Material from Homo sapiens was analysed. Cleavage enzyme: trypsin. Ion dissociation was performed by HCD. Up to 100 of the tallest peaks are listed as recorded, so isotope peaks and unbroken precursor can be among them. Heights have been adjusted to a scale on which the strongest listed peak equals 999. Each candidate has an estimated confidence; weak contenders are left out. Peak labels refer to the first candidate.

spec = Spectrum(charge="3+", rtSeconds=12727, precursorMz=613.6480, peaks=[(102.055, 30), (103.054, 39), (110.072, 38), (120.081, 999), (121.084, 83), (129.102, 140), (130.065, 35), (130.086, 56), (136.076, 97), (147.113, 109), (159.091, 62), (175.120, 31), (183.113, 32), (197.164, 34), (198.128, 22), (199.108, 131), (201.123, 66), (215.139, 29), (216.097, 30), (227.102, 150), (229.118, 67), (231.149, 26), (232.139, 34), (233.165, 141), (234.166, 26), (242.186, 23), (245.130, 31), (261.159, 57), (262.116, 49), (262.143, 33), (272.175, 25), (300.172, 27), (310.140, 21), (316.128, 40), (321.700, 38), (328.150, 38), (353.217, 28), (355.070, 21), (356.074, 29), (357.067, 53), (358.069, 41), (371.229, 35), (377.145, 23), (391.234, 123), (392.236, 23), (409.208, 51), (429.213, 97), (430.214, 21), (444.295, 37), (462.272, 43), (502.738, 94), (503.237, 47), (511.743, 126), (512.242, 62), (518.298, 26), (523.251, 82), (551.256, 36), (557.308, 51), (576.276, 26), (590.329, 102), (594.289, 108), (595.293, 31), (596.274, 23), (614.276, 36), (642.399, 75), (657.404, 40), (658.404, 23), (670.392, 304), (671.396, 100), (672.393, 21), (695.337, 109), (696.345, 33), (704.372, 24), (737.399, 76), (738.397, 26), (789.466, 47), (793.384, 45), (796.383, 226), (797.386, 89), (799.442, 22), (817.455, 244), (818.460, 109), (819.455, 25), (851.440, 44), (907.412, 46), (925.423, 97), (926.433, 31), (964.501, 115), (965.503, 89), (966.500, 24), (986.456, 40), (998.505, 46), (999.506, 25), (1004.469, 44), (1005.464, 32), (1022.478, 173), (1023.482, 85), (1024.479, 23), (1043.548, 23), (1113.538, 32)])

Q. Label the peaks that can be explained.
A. y1 +K (147.11); y2 +D (262.14); y3 +F (409.21); y4 +N (523.25); y5 +A (594.29); y6 +T (695.34); y7 +T (796.38); y8 +E (925.42); y9 +P (1022.48); y9^2+ (511.74); b2 +KL (242.19); b3 +E (371.23); b4 +W (557.31); b5 +L (670.39); b6 +F (817.46); b8 +PE (1043.55); y1-H2O (129.10); y1-NH3 (130.09); y5-H2O (576.28); y8-H2O (907.41); y9-H2O (1004.47); y9-H2O^2+ (502.74); b3-H2O (353.22); b6-H2O (799.44); a5 (642.40); a6 (789.47); int PE-CO (199.11); int PE (227.10); int LF-CO (233.17); int FP (245.13); int LF (261.16); int NF (262.12); int WL-CO (272.18); int WL (300.17); int PET-H2O (310.14); int EW (316.13); int PET (328.15); int NFD (377.15); int LEW (429.21); int PETTAN (614.28); imm(E) (102.06); imm(F) (120.08); imm(W) (159.09); imm(F) isotope (121.08); int LF-CO isotope (234.17); int LEW isotope (430.21); y9-H2O^2+ isotope (503.24); y9^2+ isotope (512.24); y5 isotope (595.29); b5 isotope (671.40); y6 isotope (696.35); y7 isotope (797.39); b6 isotope (818.46); y8 isotope (926.43); y9-H2O isotope (1005.46); y9 isotope (1023.48); y9 2nd isotope (1024.48)

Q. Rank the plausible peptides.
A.
1. KLEWLFPETTANFDK, 0.99